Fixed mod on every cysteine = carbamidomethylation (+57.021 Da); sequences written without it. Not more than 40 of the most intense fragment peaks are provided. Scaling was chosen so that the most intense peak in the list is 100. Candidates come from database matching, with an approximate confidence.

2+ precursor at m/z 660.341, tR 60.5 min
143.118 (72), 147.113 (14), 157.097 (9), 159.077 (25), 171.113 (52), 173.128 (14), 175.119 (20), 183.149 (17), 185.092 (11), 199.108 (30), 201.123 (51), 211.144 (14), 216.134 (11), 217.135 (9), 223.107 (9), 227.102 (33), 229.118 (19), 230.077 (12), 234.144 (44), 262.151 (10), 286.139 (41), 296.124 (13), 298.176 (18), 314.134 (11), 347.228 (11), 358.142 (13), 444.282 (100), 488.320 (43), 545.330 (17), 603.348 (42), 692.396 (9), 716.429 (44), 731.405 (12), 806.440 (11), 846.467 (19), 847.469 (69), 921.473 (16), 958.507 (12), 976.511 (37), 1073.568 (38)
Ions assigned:
147.113 → y1
234.144 → y2
347.228 → y3
444.282 → y4
545.330 → y5
692.396 → y6
806.440 → y7
921.473 → y8
171.113 → b2
286.139 → b3
216.134 → y2-18
143.118 → a2
298.176 → int PLS
Possible identities:
* GLDIDNFTPLSK [90%]
PTMs: none
Molecular formula: C59H94N14O20
Protein match: Protein kinase gsk3 (MMYC01_210487, A0A175VNS8)
Residues: 375-386
Taxon: Madurella mycetomatis
Measured neutral mass: 1318.667 Da
Order not fixed by the main ion series: G1-L2

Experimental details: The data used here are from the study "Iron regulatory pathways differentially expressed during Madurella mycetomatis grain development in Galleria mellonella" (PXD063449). Taxon: Madurella mycetomatis. Experimental condition: strain: MM55; material: mycelia; treatment: iron limitation; time: 7 days; medium: iron-deplete yeast nitrogen base with glucose and glutamine, pH 6.5; extract: SDS lysate, FASP tryptic digest. Proteins were proteolysed with trypsin. Spectra from Q Exactive, fragmentation method HCD.